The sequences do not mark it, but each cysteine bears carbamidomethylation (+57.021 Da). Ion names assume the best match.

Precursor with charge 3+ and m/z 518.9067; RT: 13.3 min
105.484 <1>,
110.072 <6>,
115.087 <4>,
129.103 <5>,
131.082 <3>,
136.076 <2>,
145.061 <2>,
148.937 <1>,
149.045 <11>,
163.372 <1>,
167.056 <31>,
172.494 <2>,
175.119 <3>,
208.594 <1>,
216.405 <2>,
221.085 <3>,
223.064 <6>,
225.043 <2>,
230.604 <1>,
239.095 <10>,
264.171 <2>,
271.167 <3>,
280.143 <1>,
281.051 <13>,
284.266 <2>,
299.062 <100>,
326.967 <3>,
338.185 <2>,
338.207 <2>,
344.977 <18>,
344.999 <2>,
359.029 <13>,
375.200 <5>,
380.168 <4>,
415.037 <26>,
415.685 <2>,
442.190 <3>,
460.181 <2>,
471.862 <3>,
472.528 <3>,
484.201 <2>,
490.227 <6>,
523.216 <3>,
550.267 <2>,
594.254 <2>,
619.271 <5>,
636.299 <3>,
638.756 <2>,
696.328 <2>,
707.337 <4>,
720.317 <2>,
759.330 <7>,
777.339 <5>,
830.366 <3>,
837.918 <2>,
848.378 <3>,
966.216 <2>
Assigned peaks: Imm-Y (136.076); y(1) (175.119); a(2) (264.171); y(3) (375.200); y(7)-H2O²⁺ (380.168); y(8)-H2O²⁺ (415.685); y(4) (490.227); y(5) (619.271); b(6) (636.299); b(7) (707.337); y(6) (720.317); y(7)-H2O (759.330); y(7) (777.339); y(8)-H2O (830.366); y(8) (848.378)
Call: KYSEGAAAGTEDAER, 99%
Molecular formula: C63H99N19O27 | Calculated monoisotopic mass: 1553.6958 Da | Cleavages seen: 8 of 14 | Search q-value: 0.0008 | Protein match: ESX-1 secretion-associated protein EspA (espA, P9WJE1) | Protein positions: 359-373 | Species: Mycobacterium tuberculosis | Residues whose order the peaks leave open: K1-A6, A13-E14

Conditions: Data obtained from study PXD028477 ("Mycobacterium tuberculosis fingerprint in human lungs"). Organisms in this study: Homo sapiens and Mycobacterium tuberculosis H37Rv. enzyme=trypsin. Tandem mass spectra were obtained on Q Exactive HF-X.